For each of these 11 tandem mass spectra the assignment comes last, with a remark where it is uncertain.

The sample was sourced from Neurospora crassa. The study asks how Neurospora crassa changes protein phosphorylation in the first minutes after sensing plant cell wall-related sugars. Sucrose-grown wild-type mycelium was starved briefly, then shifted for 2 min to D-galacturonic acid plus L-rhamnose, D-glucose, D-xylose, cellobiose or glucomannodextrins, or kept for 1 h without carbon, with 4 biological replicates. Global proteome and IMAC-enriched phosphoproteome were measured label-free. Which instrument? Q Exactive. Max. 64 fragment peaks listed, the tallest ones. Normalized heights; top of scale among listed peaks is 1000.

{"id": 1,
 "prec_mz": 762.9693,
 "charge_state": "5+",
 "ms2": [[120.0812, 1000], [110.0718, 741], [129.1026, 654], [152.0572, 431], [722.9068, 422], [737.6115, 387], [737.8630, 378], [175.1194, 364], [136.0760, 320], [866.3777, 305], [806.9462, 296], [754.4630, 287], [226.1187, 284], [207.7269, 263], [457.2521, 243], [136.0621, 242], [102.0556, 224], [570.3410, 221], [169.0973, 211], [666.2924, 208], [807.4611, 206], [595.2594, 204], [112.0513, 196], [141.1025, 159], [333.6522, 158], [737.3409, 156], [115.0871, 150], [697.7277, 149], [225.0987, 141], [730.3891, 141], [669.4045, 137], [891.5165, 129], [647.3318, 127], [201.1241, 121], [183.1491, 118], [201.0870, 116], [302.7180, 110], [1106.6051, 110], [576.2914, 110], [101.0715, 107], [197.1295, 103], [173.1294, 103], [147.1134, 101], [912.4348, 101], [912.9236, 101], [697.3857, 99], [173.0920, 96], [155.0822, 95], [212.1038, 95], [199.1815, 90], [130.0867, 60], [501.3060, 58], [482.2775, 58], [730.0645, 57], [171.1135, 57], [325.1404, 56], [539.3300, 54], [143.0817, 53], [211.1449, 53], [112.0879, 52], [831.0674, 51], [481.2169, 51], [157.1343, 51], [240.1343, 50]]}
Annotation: no ion series assigned
Likeliest peptide: none found

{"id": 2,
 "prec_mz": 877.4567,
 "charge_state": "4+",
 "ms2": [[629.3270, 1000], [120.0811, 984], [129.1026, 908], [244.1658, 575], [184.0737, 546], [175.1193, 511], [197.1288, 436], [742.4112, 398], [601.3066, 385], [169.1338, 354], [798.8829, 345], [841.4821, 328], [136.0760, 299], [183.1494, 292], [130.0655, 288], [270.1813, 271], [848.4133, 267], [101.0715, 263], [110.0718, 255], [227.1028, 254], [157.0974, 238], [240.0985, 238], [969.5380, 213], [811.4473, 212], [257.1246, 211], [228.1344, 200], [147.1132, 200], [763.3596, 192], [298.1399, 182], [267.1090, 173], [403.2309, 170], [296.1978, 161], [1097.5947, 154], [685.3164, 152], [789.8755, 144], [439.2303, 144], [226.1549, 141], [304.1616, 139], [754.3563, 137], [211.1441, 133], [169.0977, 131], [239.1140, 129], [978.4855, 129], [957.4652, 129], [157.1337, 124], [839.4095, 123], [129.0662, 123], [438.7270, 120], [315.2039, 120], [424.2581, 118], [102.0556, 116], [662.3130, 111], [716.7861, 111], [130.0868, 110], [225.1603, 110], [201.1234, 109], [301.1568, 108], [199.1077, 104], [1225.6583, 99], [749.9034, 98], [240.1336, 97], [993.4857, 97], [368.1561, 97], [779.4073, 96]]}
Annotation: no ion series assigned
Likeliest peptide: no reliable match

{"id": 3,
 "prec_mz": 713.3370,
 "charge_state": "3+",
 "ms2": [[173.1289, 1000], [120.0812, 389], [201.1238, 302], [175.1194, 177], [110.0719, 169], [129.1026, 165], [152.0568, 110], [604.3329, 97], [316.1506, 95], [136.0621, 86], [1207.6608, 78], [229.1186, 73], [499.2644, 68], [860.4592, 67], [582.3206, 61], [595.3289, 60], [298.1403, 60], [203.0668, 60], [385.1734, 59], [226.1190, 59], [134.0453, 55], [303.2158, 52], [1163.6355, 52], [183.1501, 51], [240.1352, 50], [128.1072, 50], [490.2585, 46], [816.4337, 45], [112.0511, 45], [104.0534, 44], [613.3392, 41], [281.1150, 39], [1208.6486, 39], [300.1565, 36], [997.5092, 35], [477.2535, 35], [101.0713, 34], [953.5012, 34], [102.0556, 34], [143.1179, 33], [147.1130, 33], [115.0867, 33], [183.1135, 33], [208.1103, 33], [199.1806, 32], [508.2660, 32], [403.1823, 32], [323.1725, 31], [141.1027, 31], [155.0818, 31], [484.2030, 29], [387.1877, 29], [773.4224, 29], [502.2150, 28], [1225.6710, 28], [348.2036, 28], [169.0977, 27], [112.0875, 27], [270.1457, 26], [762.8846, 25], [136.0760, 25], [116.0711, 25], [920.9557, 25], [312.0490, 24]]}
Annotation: y1 175.1194, y2 303.2158, b2 201.1238, b3 316.1506, b4 403.1823, y7-H3PO4 773.4224, y8-H3PO4 860.4592, y9-H3PO4²⁺ 499.2644, y11-H3PO4 1207.6608, y11-H3PO4²⁺ 604.3329, y14-H3PO4²⁺ 762.8846, b2-H2O 183.1135, b3-H2O 298.1403, b4-H2O 385.1734, a2 173.1289, DS internal 203.0668, ID internal 229.1186, IDA internal 300.1565, PLH internal 348.2036, SIDA internal 387.1877, Imm-M 104.0534, Imm-H 110.0719, Imm-R-NH3 112.0875, y11-H3PO4 13C 1208.6486
Likeliest peptide: SIDSIDAMPLHSS[Phospho]NTSVKR [low]; else SIDSIDAMPLHSSNTS[Phospho]VKR [very low]; else SIDSIDAMPLHSSNT[Phospho]SVKR [very low]; else SIDSIDAMPLHS[Phospho]SNTSVKR [very low]
Positional isomers that this scan does not fully resolve.

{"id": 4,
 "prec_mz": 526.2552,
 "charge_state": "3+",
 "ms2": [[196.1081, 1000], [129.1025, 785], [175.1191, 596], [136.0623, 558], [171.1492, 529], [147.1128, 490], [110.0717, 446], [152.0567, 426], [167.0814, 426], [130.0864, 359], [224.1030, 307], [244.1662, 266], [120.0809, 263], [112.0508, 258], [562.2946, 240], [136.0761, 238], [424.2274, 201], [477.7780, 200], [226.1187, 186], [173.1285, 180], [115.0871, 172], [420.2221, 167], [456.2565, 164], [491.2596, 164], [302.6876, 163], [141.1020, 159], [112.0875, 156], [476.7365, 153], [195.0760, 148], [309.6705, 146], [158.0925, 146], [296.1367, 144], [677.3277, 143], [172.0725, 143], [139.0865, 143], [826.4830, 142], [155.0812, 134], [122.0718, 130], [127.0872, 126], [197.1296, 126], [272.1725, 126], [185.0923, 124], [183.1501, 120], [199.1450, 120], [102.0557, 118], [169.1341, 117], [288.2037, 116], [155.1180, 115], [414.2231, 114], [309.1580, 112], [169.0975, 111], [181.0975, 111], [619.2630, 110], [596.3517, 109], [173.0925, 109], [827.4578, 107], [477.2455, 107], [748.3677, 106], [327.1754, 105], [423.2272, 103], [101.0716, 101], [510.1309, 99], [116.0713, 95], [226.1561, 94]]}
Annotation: y1 175.1191, y4 420.2221, y5 491.2596, y6 562.2946, y7 677.3277, y8 748.3677, b5 619.2630, y1-NH3 158.0925, b3-H3PO4 327.1754, b4-H3PO4 424.2274, b6-H3PO4²⁺ 309.6705, Imm-R-NH3 112.0875
Likeliest peptide: TRS[Phospho]PPPLADAATGSR [fairly high]; else T[Phospho]RSPPPLADAATGSR [very low]
Positional isomers that this scan does not fully resolve.
Residues the ladder does not order: T1-P5, P6-L7, T12-S14

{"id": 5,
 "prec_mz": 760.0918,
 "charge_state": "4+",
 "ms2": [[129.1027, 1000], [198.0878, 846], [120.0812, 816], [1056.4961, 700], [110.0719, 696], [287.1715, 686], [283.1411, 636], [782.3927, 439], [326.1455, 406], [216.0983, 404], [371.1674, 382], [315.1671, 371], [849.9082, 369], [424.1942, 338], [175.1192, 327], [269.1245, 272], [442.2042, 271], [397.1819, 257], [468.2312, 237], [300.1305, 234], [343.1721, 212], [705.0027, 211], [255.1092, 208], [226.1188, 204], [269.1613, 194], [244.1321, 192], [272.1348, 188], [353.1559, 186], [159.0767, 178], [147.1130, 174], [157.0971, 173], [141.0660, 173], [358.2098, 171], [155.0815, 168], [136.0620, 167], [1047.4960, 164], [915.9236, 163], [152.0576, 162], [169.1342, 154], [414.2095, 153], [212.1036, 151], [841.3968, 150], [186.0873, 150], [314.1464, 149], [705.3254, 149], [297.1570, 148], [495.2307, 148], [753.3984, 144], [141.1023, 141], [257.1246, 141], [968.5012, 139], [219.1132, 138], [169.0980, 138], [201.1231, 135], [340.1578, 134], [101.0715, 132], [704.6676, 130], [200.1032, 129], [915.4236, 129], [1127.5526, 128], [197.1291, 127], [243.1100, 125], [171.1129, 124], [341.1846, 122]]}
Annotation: no ion series assigned
Likeliest peptide: no reliable match

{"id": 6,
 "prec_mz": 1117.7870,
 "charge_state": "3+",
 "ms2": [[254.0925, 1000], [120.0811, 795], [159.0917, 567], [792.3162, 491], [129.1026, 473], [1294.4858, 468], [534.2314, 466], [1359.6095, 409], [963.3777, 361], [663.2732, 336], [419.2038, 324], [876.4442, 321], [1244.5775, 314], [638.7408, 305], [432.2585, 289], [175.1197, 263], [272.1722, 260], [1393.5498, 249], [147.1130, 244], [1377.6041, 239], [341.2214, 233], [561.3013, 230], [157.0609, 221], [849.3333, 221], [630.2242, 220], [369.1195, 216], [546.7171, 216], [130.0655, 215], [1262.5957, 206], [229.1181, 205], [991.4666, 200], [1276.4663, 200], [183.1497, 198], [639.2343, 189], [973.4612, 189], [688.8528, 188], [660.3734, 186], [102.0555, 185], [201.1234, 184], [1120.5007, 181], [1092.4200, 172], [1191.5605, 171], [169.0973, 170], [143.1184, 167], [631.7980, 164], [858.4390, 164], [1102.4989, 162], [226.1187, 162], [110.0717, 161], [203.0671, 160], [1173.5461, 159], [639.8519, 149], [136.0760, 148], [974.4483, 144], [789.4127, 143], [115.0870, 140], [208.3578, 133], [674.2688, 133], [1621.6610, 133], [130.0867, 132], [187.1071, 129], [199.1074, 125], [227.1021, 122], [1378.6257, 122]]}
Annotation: y1 147.1130, y3 432.2585, y4 561.3013, y5 660.3734, y6 789.4127, y7 876.4442, y8 991.4666, y9 1120.5007, y10 1191.5605, y11 1262.5957, y11²⁺ 631.7980, y12 1377.6041, b3 419.2038, b4 534.2314, b5 663.2732, b6 792.3162, b7 849.3333, b8 963.3777, b9 1092.4200, b9²⁺ 546.7171, b11 1294.4858, b12 1393.5498, b14 1621.6610, y1-H2O 129.1026, y1-NH3 130.0867, y2-NH3²⁺ 130.0655, y7-H2O 858.4390, y8-H2O 973.4612, y8-NH3 974.4483, y9-H2O 1102.4989, y10-H2O 1173.5461, y11-H2O 1244.5775, y12-H2O 1359.6095, b11-H2O 1276.4663, b11-H2O²⁺ 638.7408, b11-NH3²⁺ 639.2343, LD-CO internal 201.1234, SD internal 203.0671, LD internal 229.1181, Imm-E 102.0555, Imm-F 120.0811, Imm-W 159.0917, y12 13C 1378.6257
Likeliest peptide: RFDDEEGNESDVLDS[Phospho]WDAAEDSEVEREK [fairly high]
Residues the ladder does not order: R1-D3, S10-D11, L13-D14, S15-W16, R26-E27

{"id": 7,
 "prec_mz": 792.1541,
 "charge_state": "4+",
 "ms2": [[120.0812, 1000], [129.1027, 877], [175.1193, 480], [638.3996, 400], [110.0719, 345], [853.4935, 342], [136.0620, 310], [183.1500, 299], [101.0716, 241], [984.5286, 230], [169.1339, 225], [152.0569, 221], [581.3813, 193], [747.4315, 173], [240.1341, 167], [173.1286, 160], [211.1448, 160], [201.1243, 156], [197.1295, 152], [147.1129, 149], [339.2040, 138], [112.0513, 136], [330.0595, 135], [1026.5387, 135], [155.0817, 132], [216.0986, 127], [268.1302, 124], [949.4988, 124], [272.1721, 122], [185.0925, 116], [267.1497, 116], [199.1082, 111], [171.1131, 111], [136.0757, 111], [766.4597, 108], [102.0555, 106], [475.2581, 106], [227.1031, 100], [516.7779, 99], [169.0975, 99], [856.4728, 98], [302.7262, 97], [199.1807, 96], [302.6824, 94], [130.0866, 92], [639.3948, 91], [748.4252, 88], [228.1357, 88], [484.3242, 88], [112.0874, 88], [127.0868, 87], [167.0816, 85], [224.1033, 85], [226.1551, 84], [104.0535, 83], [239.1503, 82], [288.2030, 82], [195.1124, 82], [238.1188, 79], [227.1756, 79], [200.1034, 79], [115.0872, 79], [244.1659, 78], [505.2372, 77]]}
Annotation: no ion series assigned
Likeliest peptide: unknown

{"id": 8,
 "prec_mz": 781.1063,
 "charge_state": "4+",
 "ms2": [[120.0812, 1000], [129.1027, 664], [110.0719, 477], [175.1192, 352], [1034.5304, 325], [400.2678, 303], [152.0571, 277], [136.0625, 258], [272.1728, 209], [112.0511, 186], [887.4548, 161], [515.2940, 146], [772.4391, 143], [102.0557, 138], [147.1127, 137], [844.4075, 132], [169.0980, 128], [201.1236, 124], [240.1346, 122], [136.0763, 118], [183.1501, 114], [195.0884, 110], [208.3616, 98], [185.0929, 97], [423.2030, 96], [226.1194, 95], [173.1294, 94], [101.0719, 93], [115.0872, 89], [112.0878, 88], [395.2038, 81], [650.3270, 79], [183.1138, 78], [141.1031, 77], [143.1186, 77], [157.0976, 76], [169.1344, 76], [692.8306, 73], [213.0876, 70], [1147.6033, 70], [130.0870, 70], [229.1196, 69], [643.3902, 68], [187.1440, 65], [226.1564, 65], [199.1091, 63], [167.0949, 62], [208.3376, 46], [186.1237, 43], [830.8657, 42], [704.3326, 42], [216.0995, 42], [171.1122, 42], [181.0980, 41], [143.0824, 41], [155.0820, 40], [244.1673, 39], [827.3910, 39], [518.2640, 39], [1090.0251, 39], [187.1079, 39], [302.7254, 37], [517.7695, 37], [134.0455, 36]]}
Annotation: no ion series assigned
Likeliest peptide: no peptide assigned

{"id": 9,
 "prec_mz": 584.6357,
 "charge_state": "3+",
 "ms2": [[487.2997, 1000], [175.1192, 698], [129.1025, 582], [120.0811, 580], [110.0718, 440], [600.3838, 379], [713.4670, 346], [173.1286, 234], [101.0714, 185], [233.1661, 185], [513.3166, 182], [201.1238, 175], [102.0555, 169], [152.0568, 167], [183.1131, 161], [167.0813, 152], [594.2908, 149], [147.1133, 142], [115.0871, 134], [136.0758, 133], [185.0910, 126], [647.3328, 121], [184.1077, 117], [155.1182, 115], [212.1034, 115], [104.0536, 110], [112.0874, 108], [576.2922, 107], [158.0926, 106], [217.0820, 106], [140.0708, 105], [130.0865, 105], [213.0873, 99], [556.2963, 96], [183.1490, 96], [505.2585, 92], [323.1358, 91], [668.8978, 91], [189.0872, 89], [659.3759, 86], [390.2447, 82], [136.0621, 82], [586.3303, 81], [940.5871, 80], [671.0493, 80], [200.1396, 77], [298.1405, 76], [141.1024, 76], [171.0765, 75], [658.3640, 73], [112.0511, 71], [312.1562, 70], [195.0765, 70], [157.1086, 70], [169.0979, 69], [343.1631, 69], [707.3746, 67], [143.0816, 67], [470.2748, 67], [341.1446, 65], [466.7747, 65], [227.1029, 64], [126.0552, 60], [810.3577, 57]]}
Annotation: y1 175.1192, y3 390.2447, y4 487.2997, y5 600.3838, y6 713.4670, y8 940.5871, b2 201.1238, y1-H2O 157.1086, y1-NH3 158.0926, y4-NH3 470.2748, b2-H2O 183.1131, b3-H2O 312.1562, a2 173.1286, LDN internal 343.1631, Imm-E 102.0555, Imm-R-NH3 112.0874
Likeliest peptide: LSESS[Phospho]LDNLLLPSKR [low]; else LSES[Phospho]SLDNLLLPSKR [very low]; else LS[Phospho]ESSLDNLLLPSKR [very low]
Positional isomers that this scan does not fully resolve.

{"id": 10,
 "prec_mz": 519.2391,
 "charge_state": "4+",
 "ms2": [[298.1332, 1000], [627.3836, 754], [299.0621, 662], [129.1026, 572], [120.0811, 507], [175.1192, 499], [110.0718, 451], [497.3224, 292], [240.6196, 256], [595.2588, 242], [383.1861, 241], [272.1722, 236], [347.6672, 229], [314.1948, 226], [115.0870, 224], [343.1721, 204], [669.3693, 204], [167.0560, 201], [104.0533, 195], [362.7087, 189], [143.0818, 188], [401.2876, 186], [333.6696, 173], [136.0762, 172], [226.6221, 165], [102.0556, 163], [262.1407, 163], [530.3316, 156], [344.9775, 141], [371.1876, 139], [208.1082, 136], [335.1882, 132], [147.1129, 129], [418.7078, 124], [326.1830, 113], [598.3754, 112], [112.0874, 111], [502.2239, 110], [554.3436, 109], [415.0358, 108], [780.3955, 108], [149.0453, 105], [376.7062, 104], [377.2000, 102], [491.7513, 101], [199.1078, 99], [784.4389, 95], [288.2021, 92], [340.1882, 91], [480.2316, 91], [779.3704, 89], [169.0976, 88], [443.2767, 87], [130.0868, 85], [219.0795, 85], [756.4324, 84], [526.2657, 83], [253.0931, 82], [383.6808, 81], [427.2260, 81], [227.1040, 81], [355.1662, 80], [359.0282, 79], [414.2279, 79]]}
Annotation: y1 175.1192, y2 272.1722, y4 497.3224, y7 784.4389, b3 343.1721, b4 480.2316, b4²⁺ 240.6196, b5 595.2588, b5²⁺ 298.1332, b6²⁺ 347.6672, b7²⁺ 383.1861, b8²⁺ 418.7078, y9-H3PO4²⁺ 491.7513, Imm-E 102.0556, Imm-H 110.0718, Imm-R-NH3 112.0874, b7²⁺ 13C 383.6808
Likeliest peptide: RADHDVAAASS[Phospho]EGETPKPR [medium]; else RADHDVAAAS[Phospho]SEGETPKPR [very low]
Positional isomers that this scan does not fully resolve.

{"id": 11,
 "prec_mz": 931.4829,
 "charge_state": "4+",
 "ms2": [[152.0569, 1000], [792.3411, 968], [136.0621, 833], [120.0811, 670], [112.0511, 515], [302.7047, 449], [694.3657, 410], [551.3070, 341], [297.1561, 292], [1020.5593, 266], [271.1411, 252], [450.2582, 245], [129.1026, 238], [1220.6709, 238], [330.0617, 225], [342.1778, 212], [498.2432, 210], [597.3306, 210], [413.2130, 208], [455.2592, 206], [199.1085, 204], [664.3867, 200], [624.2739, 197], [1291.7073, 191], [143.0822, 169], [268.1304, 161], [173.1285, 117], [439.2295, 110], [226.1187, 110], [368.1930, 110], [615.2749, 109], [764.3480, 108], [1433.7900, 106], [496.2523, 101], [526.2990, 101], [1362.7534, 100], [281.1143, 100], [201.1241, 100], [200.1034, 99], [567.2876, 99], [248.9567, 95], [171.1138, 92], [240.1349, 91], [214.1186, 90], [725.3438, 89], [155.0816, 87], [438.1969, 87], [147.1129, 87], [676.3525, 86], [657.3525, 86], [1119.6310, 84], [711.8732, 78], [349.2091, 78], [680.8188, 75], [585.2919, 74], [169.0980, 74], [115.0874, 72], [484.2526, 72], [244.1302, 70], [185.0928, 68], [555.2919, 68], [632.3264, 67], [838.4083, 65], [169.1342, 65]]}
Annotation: no ion series assigned
Likeliest peptide: no reliable match